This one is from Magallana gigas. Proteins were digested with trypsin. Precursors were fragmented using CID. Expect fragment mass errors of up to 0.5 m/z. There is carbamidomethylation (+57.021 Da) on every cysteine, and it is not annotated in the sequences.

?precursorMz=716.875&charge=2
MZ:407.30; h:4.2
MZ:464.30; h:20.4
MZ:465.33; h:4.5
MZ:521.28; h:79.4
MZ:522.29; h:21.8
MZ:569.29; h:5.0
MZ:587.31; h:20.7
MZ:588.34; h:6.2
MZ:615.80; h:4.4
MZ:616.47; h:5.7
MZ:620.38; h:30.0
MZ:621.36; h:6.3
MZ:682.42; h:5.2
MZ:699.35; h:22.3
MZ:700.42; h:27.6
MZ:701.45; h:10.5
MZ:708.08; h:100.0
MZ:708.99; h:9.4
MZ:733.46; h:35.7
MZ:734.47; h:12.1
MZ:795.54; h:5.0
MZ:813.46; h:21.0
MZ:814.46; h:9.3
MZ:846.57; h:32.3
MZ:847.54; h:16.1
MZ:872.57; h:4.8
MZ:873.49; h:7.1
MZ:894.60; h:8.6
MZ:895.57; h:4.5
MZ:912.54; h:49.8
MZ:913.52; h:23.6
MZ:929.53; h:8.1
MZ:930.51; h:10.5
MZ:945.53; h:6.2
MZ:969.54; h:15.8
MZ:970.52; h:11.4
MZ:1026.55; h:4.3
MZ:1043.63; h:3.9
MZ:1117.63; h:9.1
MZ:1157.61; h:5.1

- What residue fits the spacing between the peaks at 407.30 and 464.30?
  Measured gap 57.00 versus residue mass 57.02: a match to glycine (G).

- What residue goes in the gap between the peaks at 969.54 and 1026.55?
  The step is 57.01; glycine (G) has residue mass 57.02 and matches it.

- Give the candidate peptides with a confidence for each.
  SDIGDVILVGGMTR 99%

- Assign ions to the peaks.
  - y3, 407.30
- y4, 464.30
- y4 iso1, 465.33
- y5, 521.28
- y5 iso1, 522.29
- b6-18, 569.29
- b6, 587.31
- b6 iso1, 588.34
- y12^2, 615.80
- y6, 620.38
- y6 iso1, 621.36
- b7-18, 682.42
- b7, 700.42
- b7 iso1, 701.45
- parent-18^2, 708.08
- y7, 733.46
- y7 iso1, 734.47
- b8-18, 795.54
- b8, 813.46
- b8 iso1, 814.46
- y8, 846.57
- y8 iso1, 847.54
- b9-18, 894.60
- b9, 912.54
- b9 iso1, 913.52
- y9, 945.53
- b10, 969.54
- b10 iso1, 970.52
- b11, 1026.55
- y10-17, 1043.63
- y11, 1117.63
- b12, 1157.61

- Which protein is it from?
  Stress-70 protein, mitochondrial (CGI_10016162, K1P9D0), residues 394 to 407; the same sequence is also encoded elsewhere (other genes: 6).